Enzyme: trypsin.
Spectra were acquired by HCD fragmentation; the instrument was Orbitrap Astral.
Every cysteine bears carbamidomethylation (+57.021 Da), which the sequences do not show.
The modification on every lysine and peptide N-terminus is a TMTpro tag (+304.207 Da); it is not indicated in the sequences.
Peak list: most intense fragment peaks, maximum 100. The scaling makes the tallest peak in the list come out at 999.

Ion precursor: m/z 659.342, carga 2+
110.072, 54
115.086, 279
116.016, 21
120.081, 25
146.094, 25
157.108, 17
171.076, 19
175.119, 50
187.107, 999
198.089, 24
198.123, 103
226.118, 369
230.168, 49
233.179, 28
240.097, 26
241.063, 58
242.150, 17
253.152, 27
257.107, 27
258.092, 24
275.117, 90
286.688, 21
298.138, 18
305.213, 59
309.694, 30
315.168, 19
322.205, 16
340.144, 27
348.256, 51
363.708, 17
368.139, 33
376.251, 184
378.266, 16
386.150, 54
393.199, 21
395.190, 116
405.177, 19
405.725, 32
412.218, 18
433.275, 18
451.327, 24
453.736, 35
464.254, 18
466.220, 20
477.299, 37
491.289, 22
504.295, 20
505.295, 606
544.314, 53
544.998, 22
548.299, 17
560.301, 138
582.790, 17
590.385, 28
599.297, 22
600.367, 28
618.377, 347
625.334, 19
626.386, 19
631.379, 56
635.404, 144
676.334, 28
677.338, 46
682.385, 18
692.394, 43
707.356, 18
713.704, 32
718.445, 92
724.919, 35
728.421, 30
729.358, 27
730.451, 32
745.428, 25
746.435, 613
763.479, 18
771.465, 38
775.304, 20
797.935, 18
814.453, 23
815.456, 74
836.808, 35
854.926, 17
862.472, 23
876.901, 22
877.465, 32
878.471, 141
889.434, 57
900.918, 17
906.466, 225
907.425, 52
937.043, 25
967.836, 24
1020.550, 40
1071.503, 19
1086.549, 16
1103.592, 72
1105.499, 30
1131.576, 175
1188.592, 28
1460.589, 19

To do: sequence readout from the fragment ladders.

Taking the precursor at m/z 659.342 with its charge of 2+, we get a neutral mass of 1316.669 Da.

Reading from the C-terminal end, the y series starts at water plus a proton (19.018):
y2 187.107: +168.089 = possibly A + P (order not shown)
y3 315.168: +128.061 = Q
y4 412.218: +97.050 = P
Going from the last y ion to the whole peptide (MH+): 905.46 = a gap that this step does not resolve

b ladder, starting at 1.007 for a proton, read from the N-terminus:
b1 376.251: +375.244 = A with the terminal +304.21
b2 505.295: +129.044 = E
b3 618.377: +113.082 = L/I
b4 746.435: +128.058 = Q
b5 906.466: +160.031 = C(+57.02)
b7 1131.576: +225.110 = possibly P + Q (order not shown)
From the end of the b ladder to the whole peptide (MH+, less water): 168.09 = possibly A + P (order not shown)

Putting the steps together: AELQCPQ(168.089 Da). This is not a full sequence. L is written for L/I.

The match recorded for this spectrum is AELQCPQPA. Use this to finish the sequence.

The gap of 168.089 is PA, calculated 168.090.
Total: 1316.672 Da calculated, 1316.669 Da from the precursor.

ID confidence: 99%
Annotation: 187.107 y2; 198.123 int(PQ-CO); 226.118 int(PQ); 242.150 int(LQ); 258.092 int(CP); 298.138 y3-NH3; 305.213 tag ion; 315.168 y3; 348.256 a1; 376.251 b1; 386.150 int(QCP); 395.190 y4-NH3; 412.218 y4; 477.299 a2; 505.295 b2; 590.385 a3; 600.367 b3-H2O; 618.377 b3; 718.445 a4; 728.421 b4-H2O; 746.435 b4; 878.471 a5; 889.434 b5-NH3; 906.466 b5; 1131.576 b7